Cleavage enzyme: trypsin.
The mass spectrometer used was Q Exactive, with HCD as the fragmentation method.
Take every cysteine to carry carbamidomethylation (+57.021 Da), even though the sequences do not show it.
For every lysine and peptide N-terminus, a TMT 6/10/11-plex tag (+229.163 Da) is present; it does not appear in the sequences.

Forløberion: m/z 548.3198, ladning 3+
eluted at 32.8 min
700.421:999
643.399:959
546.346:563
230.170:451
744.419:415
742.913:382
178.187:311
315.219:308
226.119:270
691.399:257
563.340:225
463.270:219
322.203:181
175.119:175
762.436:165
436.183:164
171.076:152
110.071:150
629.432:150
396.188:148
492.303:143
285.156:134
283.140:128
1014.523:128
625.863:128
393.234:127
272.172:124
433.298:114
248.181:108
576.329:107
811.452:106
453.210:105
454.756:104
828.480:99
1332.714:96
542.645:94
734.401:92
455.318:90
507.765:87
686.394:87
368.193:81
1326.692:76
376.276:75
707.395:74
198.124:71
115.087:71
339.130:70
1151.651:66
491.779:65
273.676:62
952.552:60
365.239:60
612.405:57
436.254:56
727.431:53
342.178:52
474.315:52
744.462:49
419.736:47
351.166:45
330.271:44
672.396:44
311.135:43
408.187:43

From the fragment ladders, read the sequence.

The precursor ion at m/z 548.3198 carries charge 3+, so its neutral mass is 1641.938 Da.

y series, read from the C-terminus, starting from water plus a proton (19.018):
y1 175.119: +156.101 = R
y2 272.172: +97.053 = P
y3 629.432: +357.260 = K(+229.16)
y4 744.462: +115.030 = D
y6 952.552: +208.090 = a mass that would fit A + H
y8 1151.651: +199.099 = a mass that would fit A + Q
How far from the last y ion to MH+? 491.29 = a mass that would fit V + Y, after taking off the terminal +229.16

b series from the N-terminal end, starting value H+ (1.007):
b1 393.234: +392.227 = Y with the terminal +229.16
b2 492.303: +99.069 = V
b3 563.340: +71.037 = A
b4 691.399: +128.059 = Q
b5 762.436: +71.037 = A
b7 1014.523: +252.087 = a mass that would fit D + H
From the last b ion to the whole peptide (MH+, less water): 610.41 = a gap of unknown composition

Across the two ladders, b 762.436 to the complement of y 744.462: 137.05 = H

The matching peptide is YVAQAHDKPR; 1641.936 Da is its calculated mass.

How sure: firm
Assignments: H immonium 110.071 | y1 175.119 | tag ion 230.170 | y2 272.172 | y3^2 315.219 | a1 365.239 | b1 393.234 | b2 492.303 | b7^2 507.765 | precursor-17^3 542.645 | b3 563.340 | y8^2 576.329 | y3-17 612.405 | y9^2 625.863 | y3 629.432 | b8^2 686.394 | b4 691.399 | y4-17 727.431 | b5-18 744.419 | y4 744.462 | b5 762.436 | y6 952.552 | b7 1014.523 | y8 1151.651